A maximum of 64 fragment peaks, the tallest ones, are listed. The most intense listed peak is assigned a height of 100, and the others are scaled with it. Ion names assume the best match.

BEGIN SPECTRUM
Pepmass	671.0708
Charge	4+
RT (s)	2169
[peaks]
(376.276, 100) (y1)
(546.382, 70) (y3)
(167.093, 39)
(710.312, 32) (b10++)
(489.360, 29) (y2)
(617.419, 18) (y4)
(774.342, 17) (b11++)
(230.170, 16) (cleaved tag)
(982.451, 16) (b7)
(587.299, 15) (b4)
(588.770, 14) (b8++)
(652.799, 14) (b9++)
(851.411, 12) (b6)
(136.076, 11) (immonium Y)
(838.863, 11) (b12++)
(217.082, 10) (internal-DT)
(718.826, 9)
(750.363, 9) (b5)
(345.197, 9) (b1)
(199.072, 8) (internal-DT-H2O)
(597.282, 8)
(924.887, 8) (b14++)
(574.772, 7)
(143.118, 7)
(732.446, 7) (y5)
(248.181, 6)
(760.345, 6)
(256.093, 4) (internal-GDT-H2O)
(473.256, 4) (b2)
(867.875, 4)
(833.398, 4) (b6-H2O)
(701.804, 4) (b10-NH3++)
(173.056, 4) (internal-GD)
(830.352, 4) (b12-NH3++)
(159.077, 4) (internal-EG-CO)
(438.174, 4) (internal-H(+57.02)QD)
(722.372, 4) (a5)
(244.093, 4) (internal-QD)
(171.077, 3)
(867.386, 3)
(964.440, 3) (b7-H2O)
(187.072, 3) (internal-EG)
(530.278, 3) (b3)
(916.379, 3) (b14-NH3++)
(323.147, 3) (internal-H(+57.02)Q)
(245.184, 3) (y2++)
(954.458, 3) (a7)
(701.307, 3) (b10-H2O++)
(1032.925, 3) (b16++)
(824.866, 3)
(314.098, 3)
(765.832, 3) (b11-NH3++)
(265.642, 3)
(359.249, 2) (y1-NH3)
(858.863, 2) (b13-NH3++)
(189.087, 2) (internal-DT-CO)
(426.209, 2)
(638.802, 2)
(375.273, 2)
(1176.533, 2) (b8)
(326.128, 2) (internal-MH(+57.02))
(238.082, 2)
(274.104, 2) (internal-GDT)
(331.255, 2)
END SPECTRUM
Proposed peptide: (+229.16)-DQGGYTMH(+57.02)QDQEGDTDAGLK(+229.16) [fairly confident]
PTMs: a TMT 6/10/11-plex tag on the N-terminus, carbamidomethylation on H8 and a TMT 6/10/11-plex tag on K20 | Elemental formula: C105[13C]8H175N29[15N]2O42S | Calculated monoisotopic mass: 2680.2441 Da | Mass error: +3.7 ppm | Share of listed intensity explained: 82% | Bonds covered: 18 of 19 | Protein match: Microtubule-associated protein tau (MAPT, P10636) | Protein positions: 25-44 | Taxon: Homo sapiens | Neutral mass: 2680.254 Da

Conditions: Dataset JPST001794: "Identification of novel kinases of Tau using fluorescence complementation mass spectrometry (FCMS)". The sample comes from Homo sapiens. Recorded for this sample: treatment: in vitro phosphorylation by ZAP70. Digest: trypsin.